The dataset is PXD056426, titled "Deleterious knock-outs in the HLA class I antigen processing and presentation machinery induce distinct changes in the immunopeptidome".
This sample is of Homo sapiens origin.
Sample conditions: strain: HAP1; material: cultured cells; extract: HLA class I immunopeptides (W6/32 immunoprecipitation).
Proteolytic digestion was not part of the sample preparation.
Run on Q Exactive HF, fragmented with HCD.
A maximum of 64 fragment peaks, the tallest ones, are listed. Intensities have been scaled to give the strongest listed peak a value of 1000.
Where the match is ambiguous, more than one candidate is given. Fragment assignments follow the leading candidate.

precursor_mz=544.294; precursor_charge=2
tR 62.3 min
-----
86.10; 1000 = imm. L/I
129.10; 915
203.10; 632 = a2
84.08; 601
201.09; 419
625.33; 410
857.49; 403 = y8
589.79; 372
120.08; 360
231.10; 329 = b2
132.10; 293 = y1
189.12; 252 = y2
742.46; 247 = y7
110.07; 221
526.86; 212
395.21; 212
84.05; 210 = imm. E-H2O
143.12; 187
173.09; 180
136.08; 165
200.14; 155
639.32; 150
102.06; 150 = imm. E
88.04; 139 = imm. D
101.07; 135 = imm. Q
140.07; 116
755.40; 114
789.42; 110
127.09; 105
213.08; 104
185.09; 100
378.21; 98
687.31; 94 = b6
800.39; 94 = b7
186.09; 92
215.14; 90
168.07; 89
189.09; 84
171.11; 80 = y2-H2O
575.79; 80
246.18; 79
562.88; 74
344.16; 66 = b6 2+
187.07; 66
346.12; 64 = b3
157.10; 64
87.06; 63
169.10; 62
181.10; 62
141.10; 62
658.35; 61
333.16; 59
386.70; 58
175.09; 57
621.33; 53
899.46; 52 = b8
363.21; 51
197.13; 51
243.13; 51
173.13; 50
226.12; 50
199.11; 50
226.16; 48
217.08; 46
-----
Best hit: TEDGQRIVGL (99%)
Elemental formula: C45H78N14O17
Theoretical neutral mass: 1086.5669 Da
Share of listed intensity explained: 38%
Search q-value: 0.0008
Taxon: Homo sapiens
Measured neutral mass: 1086.573 Da
Residues the ladder does not order: T1-E2, G4-R6